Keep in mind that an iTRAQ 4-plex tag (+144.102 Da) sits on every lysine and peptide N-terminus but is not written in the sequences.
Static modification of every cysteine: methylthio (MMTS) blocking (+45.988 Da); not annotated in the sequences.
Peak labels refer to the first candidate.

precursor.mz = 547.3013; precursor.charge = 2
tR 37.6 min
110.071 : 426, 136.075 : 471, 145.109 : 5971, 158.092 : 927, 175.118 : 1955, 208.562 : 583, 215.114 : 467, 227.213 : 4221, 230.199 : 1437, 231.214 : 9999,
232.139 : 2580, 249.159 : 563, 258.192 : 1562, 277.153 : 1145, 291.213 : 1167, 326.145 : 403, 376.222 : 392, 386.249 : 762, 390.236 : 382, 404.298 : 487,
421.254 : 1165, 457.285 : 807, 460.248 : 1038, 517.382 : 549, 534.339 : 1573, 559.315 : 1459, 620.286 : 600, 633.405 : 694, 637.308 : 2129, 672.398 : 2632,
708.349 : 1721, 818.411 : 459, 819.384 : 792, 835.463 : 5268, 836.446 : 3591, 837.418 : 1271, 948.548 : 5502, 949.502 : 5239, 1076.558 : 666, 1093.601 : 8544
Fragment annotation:
mz,ion
145.109,tag ion
158.092,y1-NH3
175.118,y1
230.199,a1
258.192,b1
386.249,b2
457.285,b3
620.286,y5-NH3
637.308,y5
708.349,y6
819.384,y7-NH3
Likeliest peptide: LQAPFSMR (secure, 98%)
Theoretical neutral mass: 1092.5872 Da | Bond coverage: 4 of 7 | Precursor neutral mass: 1092.588 Da
Probable co-eluting peptide: IYIVVEGR (2+, m/z 546.83): y2 232.139, b2 421.254, y4 460.248, b3 534.339, y5 559.315, b4 633.405, y6 672.398, y7 835.463

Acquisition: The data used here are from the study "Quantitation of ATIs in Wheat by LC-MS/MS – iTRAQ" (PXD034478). The study's record names Triticum aestivum and Triticum turgidum subsp. durum. The sample: material: wholemeal flour (grain); extract: total extractable protein (50% 1-propanol, Tris-HCl, DTT), tryptic peptides; itraq mix: control cultivar (114, 116) and ATI-silenced line (115, 117). Digest: trypsin. Instrument = Q Exactive HF.